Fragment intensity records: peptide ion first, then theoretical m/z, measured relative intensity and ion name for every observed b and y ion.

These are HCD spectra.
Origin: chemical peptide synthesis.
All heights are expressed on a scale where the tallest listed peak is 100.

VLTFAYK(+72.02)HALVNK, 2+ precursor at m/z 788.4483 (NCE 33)
BEGIN PEAKS
147.1128,54 [y1]
213.1598,97 [b2]
261.1557,100 [y2]
314.2074,55 [b3]
360.2242,37 [y3]
473.3082,37 [y4]
522.7955,10 [y8++]
532.3130,11 [b5]
544.3453,41 [y5]
558.3140,26 [y9++]
631.8482,20 [y10++]
681.4042,67 [y6]
682.3721,50 [y11++]
738.9141,15 [y12++]
881.5203,38 [y7]
1032.5513,17 [b8]
1044.5836,75 [y8]
1103.5884,59 [b9]
1115.6207,92 [y9]
1216.6725,37 [b10]
1262.6892,55 [y10]
1315.7408,18 [b11]
1363.7368,75 [y11]
END PEAKS

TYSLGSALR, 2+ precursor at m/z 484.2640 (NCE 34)
BEGIN PEAKS
175.1190,28 [y1]
265.1183,13 [b2]
352.1503,4 [b3]
359.2401,2 [y3]
446.2722,4 [y4]
503.2936,40 [y5]
616.3777,21 [y6]
703.4097,100 [y7]
866.4730,3 [y8]
END PEAKS

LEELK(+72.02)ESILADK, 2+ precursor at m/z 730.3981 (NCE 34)
BEGIN PEAKS
147.1128,31 [y1]
243.1339,100 [b2]
262.1397,30 [y2]
333.1768,48 [y3]
372.1765,56 [b3]
446.2609,52 [y4]
485.2606,8 [b4]
488.2715,7 [y8++]
544.8135,6 [y9++]
559.3450,15 [y5]
646.3770,52 [y6]
685.3767,4 [b5]
775.4196,84 [y7]
975.5357,74 [y8]
1014.5353,7 [b8]
1088.6198,40 [y9]
1217.6624,44 [y10]
1346.7050,10 [y11]
END PEAKS

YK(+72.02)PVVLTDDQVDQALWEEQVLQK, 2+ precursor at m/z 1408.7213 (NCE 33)
BEGIN PEAKS
275.1714,19 [y2]
364.1867,100 [b2]
388.2554,35 [y3]
461.2395,12 [b3]
487.3239,27 [y4]
560.3079,10 [b4]
744.4250,17 [y6]
873.4677,29 [y7]
1059.5470,35 [y8]
1172.6310,15 [y9]
1486.7537,29 [y12]
END PEAKS

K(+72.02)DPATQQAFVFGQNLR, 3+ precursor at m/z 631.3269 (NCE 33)
BEGIN PEAKS
175.1190,23 [y1]
288.2030,5 [y2]
316.1503,16 [b2]
357.1768,9 [b6++]
367.7008,3 [y6++]
402.2459,6 [y3]
421.2061,19 [b7++]
456.7247,13 [b8++]
484.2402,17 [b4]
530.3045,7 [y4]
585.2878,12 [b5]
587.3260,54 [y5]
713.3464,13 [b6]
734.3944,100 [y6]
833.4628,47 [y7]
841.4050,9 [b7]
912.4421,25 [b8]
980.5312,43 [y8]
1051.5684,16 [y9]
1059.5105,8 [b9]
1179.6270,6 [y10]
END PEAKS

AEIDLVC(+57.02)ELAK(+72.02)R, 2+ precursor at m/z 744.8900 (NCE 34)
BEGIN PEAKS
175.1190,100 [y1]
201.0870,91 [b2]
314.1711,10 [b3]
375.2350,40 [y2]
429.1980,47 [b4]
446.2722,30 [y3]
542.2820,12 [b5]
559.3562,31 [y4]
641.3505,6 [b6]
688.3988,32 [y5]
END PEAKS

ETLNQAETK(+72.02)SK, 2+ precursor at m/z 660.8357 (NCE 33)
BEGIN PEAKS
147.1128,24 [y1]
231.0975,28 [b2]
234.1448,30 [y2]
344.1816,3 [b3]
432.2271,2 [y7++]
434.2609,32 [y3]
458.2245,7 [b4]
489.2485,3 [y8++]
535.3086,53 [y4]
586.2831,3 [b5]
664.3512,59 [y5]
735.3883,100 [y6]
863.4469,34 [y7]
977.4898,70 [y8]
1090.5739,23 [y9]
END PEAKS

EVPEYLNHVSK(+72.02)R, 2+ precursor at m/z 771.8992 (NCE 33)
BEGIN PEAKS
175.1190,16 [y1]
229.1183,6 [b2]
375.2350,3 [y2]
406.7223,4 [y6++]
455.2137,1 [b4]
462.2671,20 [y3]
463.2643,4 [y7++]
544.7960,22 [y8++]
561.3355,17 [y4]
609.3173,8 [y9++]
657.8437,100 [y10++]
698.3944,23 [y5]
707.3779,9 [y11++]
731.3610,5 [b6]
812.4373,35 [y6]
925.5214,27 [y7]
1088.5847,21 [y8]
1217.6273,11 [y9]
1314.6801,42 [y10]
END PEAKS

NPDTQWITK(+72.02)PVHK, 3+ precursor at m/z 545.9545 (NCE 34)
BEGIN PEAKS
147.1128,15 [y1]
212.1030,10 [b2]
240.6501,5 [y4++]
284.1717,37 [y2]
327.1299,7 [b3]
340.7081,5 [y5++]
383.2401,5 [y3]
391.2320,11 [y6++]
428.1776,8 [b4]
447.7740,5 [y7++]
480.2929,96 [y4]
556.2361,21 [b5]
680.4090,25 [y5]
742.3155,17 [b6]
781.4567,100 [y6]
855.3995,2 [b7]
894.5407,20 [y7]
1080.6200,7 [y8]
END PEAKS

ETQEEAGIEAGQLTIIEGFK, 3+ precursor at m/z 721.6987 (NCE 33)
BEGIN PEAKS
147.1128,45 [y1]
231.0975,12 [b2]
294.1812,9 [y2]
351.2027,34 [y3]
359.1561,10 [b3]
480.2453,25 [y4]
593.3293,51 [y5]
617.2413,7 [b5]
688.2784,8 [b6]
706.4134,40 [y6]
745.2999,37 [b7]
807.4611,100 [y7]
858.3840,20 [b8]
920.5452,53 [y8]
987.4266,15 [b9]
1048.6038,11 [y9]
1105.6252,32 [y10]
1176.6624,16 [y11]
1305.7048,17 [y12]
END PEAKS

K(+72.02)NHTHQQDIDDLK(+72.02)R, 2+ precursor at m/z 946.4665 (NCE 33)
BEGIN PEAKS
175.1190,36 [y1]
452.2252,10 [b3]
488.3191,18 [y3]
553.2729,4 [b4]
603.3461,13 [y4]
670.3337,15 [y10++]
690.3318,6 [b5]
789.3870,10 [y12++]
831.4570,9 [y6]
846.4084,5 [y13++]
946.4840,100 [y7]
1061.4760,6 [b8]
1074.5426,9 [y8]
1202.6012,12 [y9]
1339.6600,22 [y10]
1440.7078,11 [y11]
END PEAKS

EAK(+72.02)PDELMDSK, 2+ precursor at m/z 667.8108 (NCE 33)
BEGIN PEAKS
147.1128,12 [y1]
201.0870,2 [b2]
234.1448,12 [y2]
349.1718,9 [y3]
401.2031,30 [b3]
428.2083,1 [b7++]
467.7130,7 [y8++]
480.2122,11 [y4]
498.2558,1 [b4]
567.7710,9 [y9++]
593.2963,8 [y5]
603.2896,3 [y10++]
722.3389,9 [y6]
837.3658,10 [y7]
934.4186,100 [y8]
1134.5347,3 [y9]
END PEAKS

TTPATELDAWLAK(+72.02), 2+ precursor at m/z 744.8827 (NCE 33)
BEGIN PEAKS
203.1026,3 [b2]
219.1339,20 [y1]
300.1554,10 [b3]
371.1925,13 [b4]
660.3715,38 [y5]
775.3985,100 [y6]
1086.5103,8 [b10]
END PEAKS